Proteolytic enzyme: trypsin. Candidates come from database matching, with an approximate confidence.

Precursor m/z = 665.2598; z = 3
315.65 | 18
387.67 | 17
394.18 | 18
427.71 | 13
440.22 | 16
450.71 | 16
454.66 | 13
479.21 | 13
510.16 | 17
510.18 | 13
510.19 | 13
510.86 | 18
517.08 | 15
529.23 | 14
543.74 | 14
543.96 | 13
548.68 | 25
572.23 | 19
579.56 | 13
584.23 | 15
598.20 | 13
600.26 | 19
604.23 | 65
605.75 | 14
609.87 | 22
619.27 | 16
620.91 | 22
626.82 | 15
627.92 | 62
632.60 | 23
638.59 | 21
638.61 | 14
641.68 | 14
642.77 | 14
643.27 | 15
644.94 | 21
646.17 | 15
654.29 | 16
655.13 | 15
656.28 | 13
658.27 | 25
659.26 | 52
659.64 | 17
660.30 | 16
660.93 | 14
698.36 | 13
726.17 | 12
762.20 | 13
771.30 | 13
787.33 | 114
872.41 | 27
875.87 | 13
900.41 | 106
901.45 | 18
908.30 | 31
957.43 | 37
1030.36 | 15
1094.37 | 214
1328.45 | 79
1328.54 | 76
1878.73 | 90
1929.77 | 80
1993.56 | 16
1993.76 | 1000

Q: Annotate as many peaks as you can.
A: 908.30 = y(5), 454.66 = y(5)++, 1094.37 = y(7), 604.23 = y(8)++, 584.23 = y(12)+++, 1878.73 = y(13), 529.23 = b(4), 658.27 = b(5), 787.33 = b(6), 900.41 = b(7), 450.71 = b(7)++, 957.43 = b(8), 479.21 = b(8)++, 543.74 = b(9)++, 510.16 = y(6)-H2O++, 1030.36 = y(7)-CH4SO, 572.23 = y(8)-CH4SO++, 872.41 = a(7), 632.60 = precursor-H3PO4+++, 659.26 = precursor-H2O+++, 1993.76 = precursor, 762.20 = int. Y(ph)Y(ph)M(ox)K

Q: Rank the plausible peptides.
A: DQREEELGEY(ph)Y(ph)M(ox)KK
P(correct): 99%